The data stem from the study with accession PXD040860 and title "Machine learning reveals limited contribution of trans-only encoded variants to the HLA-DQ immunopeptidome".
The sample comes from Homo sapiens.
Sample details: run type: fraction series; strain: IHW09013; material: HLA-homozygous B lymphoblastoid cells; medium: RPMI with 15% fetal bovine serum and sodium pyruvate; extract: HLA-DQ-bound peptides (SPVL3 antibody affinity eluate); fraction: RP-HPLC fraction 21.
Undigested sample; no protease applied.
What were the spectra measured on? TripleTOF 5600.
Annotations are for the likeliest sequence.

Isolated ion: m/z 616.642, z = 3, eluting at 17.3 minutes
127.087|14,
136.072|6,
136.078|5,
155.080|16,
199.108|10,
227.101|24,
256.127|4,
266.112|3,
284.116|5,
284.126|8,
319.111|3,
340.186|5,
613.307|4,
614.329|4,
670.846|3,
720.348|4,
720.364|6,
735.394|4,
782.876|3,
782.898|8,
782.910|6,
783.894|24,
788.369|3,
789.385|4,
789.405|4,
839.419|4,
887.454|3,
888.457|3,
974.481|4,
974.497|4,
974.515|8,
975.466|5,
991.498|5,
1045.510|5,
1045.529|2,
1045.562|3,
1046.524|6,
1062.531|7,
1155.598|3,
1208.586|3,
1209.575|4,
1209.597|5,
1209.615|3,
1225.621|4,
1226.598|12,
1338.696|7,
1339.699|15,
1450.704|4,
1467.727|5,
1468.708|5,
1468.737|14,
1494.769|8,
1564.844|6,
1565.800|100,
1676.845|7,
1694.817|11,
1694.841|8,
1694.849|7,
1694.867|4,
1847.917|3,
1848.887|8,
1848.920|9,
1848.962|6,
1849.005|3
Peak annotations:
a2: 127.087
Y immonium: 136.078
b2: 155.080
a3: 256.127
b3-H2O: 266.112
b3: 284.126
int(PEL): 340.186
y11^2: 613.307
y5-NH3: 614.329
y14^2: 782.898
y7-NH3: 788.369
b8-H2O: 839.419
y8-NH3: 887.454
y8-NH3 M+1: 888.457
y9-NH3: 974.481
y9: 991.498
y10-NH3: 1045.529
y10: 1062.531
y11-NH3: 1208.586
y11: 1225.621
y12: 1338.696
y13-NH3: 1450.704
y13: 1467.727
y13 M+1: 1468.708
y14: 1564.844
y15-NH3: 1676.845
precursor: 1847.917
Peptide: GPEPELYASVCAQTRRA
Confidence: 90%
Mods: none
Monoisotopic mass: 1846.8996 Da
Matched intensity: 29%
Bond coverage: 7 of 16
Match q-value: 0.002
Taxon: Homo sapiens
Measured neutral mass: 1846.904 Da
Stretches of unproven order: G1-P2, S9-A17